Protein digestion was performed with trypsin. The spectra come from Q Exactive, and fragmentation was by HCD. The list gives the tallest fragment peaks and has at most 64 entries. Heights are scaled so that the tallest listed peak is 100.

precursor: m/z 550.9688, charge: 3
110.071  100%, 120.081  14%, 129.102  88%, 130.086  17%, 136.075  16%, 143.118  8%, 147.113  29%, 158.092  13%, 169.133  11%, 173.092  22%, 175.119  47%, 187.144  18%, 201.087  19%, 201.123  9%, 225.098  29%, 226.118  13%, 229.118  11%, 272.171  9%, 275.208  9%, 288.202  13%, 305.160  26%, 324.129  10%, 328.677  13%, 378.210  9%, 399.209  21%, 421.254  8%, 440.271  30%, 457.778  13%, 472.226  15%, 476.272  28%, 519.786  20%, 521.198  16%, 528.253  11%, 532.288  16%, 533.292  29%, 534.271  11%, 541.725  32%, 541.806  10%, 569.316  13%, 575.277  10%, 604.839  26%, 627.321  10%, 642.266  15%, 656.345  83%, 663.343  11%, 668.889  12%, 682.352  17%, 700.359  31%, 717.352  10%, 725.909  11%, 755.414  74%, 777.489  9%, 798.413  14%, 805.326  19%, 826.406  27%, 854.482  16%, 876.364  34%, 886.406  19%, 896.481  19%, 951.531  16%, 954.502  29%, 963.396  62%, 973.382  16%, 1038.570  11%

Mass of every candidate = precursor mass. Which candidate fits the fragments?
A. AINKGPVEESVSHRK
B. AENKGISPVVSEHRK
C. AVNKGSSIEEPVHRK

Best fit: B

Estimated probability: 0.99
Annotation:
ion	m/z
imm(H)	110.071
y1-H2O+	129.102
y1-NH3+	130.086
y1+	147.113
a2+	173.092
b2+	201.087
int. IS	201.123
y5++	328.677
y6++	378.210
b8++	399.209
y3+	440.271
y8++	476.272
y9++	519.786
y4+	569.316
y11++	604.839
y5+	656.345
y12++	668.889
b7-H2O+	682.352
b7+	700.359
y13++	725.909
y6+	755.414
y7+	854.482
b9+	896.481
y8+	951.531
y9+	1038.570
Probably mixed in: HSAYSYC(+57.02)GR/2 at m/z 550.73, with y1+ 175.119, b2+ 225.098, y5+ 642.266, y6+ 805.326, y7+ 876.364, y8+ 963.396